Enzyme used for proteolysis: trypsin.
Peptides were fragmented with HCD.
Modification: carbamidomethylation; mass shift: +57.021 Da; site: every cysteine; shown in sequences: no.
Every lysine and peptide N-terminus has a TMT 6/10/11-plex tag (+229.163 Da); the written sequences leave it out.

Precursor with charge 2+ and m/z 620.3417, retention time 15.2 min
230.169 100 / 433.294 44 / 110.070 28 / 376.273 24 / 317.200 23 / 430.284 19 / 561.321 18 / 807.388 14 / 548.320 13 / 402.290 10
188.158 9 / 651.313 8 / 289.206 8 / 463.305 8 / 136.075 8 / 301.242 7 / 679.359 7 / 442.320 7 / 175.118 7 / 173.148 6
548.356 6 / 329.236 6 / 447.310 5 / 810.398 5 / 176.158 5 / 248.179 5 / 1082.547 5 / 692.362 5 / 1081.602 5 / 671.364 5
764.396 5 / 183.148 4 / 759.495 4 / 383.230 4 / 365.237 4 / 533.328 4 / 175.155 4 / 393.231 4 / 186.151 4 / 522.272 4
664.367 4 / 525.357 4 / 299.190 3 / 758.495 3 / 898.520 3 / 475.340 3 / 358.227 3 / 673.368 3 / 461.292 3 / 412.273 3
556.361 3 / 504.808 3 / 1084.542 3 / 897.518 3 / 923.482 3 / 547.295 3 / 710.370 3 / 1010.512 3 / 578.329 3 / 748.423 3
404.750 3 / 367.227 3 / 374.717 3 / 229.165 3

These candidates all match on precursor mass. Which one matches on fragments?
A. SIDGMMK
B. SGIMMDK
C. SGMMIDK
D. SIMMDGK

(D)

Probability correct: 0.99
Identified fragments: 376.273 y(1)+, 433.294 y(2)+, 548.320 y(3)+, 679.359 y(4)+, 810.398 y(5)+, 923.482 y(6)+, 317.200 b(1)+, 430.284 b(2)+, 561.321 b(3)+, 692.362 b(4)+, 807.388 b(5)+, 412.273 b(2)-H2O+, 289.206 a(1)+, 402.290 a(2)+, 533.328 a(3)+, 664.367 a(4)+, 230.169 intact tag